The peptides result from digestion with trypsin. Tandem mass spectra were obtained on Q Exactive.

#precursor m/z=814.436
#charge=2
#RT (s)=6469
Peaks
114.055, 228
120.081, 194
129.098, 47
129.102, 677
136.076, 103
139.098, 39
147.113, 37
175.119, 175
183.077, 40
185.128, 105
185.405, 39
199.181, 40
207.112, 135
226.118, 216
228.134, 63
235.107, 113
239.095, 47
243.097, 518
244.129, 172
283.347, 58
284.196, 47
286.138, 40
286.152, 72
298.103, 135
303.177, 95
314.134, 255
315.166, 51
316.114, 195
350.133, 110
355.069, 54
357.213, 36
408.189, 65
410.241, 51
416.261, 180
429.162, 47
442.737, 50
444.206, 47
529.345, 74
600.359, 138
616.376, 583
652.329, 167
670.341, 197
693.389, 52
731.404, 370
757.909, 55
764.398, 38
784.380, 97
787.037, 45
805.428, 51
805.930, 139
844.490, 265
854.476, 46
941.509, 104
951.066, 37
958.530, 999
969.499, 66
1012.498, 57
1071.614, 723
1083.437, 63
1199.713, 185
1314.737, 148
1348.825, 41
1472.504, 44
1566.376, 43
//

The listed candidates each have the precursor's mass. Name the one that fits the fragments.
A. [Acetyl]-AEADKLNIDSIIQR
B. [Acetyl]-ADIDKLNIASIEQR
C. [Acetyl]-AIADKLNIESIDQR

Answer: A

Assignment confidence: 0.99
Labelled peaks: 114.06 [b1], 175.12 [y1], 228.13 [LN internal], 243.10 [b2], 244.13 [DK internal], 286.14 [a3], 286.15 [y2-17], 298.10 [EAD-18 internal], 303.18 [y2], 314.13 [b3], 315.17 [ADK internal], 316.11 [EAD internal], 357.21 [DKL internal], 416.26 [y3], 429.16 [b4], 444.21 [EADK internal], 529.35 [y4], 600.36 [y10^2], 616.38 [y5], 652.33 [b6-18], 670.34 [b6], 693.39 [y12^2], 731.40 [y6], 757.91 [y13^2], 784.38 [b7], 805.43 [p-18^2], 844.49 [y7], 941.51 [y8-17], 958.53 [y8], 1012.50 [b9], 1071.61 [y9], 1199.71 [y10], 1314.74 [y11]